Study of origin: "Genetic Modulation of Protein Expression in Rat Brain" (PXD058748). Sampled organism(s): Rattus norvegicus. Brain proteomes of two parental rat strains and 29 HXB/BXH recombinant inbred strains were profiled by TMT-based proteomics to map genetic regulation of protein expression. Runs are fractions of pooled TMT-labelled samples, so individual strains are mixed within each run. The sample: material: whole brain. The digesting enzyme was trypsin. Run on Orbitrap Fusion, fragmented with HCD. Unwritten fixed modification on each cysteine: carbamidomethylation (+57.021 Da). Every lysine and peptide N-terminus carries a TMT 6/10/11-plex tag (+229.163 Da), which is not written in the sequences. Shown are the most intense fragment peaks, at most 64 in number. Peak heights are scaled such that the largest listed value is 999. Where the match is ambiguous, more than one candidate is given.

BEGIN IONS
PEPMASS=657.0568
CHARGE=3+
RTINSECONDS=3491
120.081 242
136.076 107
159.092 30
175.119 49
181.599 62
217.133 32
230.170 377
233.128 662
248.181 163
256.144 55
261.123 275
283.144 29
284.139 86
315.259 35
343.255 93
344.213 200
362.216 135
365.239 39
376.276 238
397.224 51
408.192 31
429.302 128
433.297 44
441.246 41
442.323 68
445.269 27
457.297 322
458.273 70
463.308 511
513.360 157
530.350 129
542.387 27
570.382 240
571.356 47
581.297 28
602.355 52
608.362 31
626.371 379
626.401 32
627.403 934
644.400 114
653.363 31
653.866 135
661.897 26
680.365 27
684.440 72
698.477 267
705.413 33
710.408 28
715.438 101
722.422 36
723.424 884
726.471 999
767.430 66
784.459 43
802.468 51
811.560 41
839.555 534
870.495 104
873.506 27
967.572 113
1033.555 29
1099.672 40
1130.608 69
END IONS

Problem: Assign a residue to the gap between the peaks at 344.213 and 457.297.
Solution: Measured gap 113.084 versus residue mass 113.084: a match to leucine or isoleucine (L/I).

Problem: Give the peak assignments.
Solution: y1 +K = 376.276, y2 +S = 463.308, y3 +Y = 626.371, y4 +P = 723.424, y4^2 = 362.216, y5 +F = 870.495, y6 +Y = 1033.555, y7 +P = 1130.608, b1 +N = 344.213, b2 +I = 457.297, b3 +I = 570.382, b4 +G = 627.403, b5 +V = 726.471, b6 +I = 839.555, b8 +PY = 1099.672, y3-18 = 608.362, y4-18 = 705.413, a2 = 429.302, a3 = 542.387, a5 = 698.477, a6 = 811.560, int. PY-28 = 233.128, int. PY = 261.123, int. PYF = 408.192, immonium F = 120.081, immonium Y = 136.076, cleaved tag = 230.170

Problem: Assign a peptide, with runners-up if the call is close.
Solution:
1. NIIGVIPYFPYSK: 0.99

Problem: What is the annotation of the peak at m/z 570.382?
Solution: m/z 570.382: b3, the first 3 residues (NII), charge 1+.

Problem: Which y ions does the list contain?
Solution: y1, y2, y3, y4, y5, y6 and y7.